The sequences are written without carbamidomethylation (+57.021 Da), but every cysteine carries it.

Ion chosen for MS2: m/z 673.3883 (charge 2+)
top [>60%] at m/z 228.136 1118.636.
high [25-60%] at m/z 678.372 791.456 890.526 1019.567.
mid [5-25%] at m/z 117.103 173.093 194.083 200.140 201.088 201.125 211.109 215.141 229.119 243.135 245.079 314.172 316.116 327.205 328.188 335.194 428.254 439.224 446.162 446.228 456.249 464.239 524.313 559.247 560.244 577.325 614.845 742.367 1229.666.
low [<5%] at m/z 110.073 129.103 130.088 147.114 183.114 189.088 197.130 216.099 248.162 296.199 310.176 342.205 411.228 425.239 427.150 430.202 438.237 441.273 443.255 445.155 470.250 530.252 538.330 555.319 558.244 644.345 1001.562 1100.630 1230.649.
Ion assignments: y1 +K (147.114) | y2 +T (248.162) | y3 +S (335.194) | y4 +E (464.239) | y5 +I (577.325) | y6 +T (678.372) | y7 +I (791.456) | y8 +V (890.526) | y9 +E (1019.567) | y10 +V (1118.636) | b2 +VQ (228.136) | b3 +V (327.205) | b4 +E (456.249) | b5 +V (555.319) | y1-H2O (129.103) | y1-NH3 (130.088) | y4-H2O (446.228) | y9-H2O (1001.562) | y10-H2O (1100.630) | y11-NH3 (1229.666) | y11-H2O++ (614.845) | b2-NH3 (211.109) | b3-NH3 (310.176) | b4-H2O (438.237) | b4-NH3 (439.224) | a2 (200.140) | a4 (428.254) | internal ST (189.088) | internal IT-H2O (197.130) | internal VE-CO (201.125) | internal IT (215.141) | internal VE (229.119) | internal IE (243.135) | internal VEV (328.188) | internal EVI (342.205) | internal VEVI (441.273) | internal EVIT (443.255)
Best candidate: VQVEVITIESTK 99%
PTMs: none | Intensity explained: 80% | Taxon: Homo sapiens | Stretches of unproven order: V1-Q2

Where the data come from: The biological material was derived from Homo sapiens. Note that fragmentation was by HCD.